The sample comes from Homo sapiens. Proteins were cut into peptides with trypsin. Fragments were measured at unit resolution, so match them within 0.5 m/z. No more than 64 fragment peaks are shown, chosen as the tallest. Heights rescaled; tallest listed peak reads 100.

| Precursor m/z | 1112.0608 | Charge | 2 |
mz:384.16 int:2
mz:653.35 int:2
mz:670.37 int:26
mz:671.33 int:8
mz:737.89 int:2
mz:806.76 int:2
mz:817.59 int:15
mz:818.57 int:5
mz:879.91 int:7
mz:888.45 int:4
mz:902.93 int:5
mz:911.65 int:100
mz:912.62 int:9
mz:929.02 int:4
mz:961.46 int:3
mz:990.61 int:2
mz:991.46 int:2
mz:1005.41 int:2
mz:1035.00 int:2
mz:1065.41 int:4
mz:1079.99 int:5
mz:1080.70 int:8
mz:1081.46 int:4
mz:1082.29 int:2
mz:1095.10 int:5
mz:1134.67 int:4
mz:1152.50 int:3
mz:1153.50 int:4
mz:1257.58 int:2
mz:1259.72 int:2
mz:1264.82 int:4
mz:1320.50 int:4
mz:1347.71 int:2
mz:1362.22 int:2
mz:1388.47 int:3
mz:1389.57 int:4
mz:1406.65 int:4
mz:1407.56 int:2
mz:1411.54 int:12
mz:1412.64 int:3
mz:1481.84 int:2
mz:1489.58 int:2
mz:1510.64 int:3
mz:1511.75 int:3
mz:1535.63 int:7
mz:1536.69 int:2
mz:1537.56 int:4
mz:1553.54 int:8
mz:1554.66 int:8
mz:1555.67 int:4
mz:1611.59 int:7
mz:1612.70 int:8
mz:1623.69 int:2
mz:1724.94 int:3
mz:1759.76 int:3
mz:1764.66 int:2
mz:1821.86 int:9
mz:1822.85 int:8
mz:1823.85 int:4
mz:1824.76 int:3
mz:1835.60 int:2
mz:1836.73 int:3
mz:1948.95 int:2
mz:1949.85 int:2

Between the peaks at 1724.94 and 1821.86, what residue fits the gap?
The residue mass of proline (P) is 97.05, which matches the gap of 96.92.

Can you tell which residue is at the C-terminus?
It is lysine (K).

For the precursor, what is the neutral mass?
That works out to 2222.107 Da: (m/z − 1.00728) × 2.

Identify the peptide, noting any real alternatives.
SQSVPLTVM[Oxidation]M[Oxidation]QTAFPNALQK
Probability: 99%

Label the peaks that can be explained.
mz,ion
384.16,b4-H2O
653.35,y6-NH3
670.37,y6
671.33,y6 13C
817.59,y7
818.57,y7 13C
888.45,y8
911.65,y16++
1388.47,b13-H2O
1389.57,b13-NH3
1406.65,b13
1407.56,b13 13C
1411.54,y12
1412.64,y12 13C
1510.64,y13
1511.75,y13 13C
1535.63,b14-H2O
1553.54,b14
1554.66,b14 13C
1611.59,y14
1612.70,y14 13C
1724.94,y15
1821.86,y16
1822.85,y16 13C
1948.95,b18
1949.85,b18 13C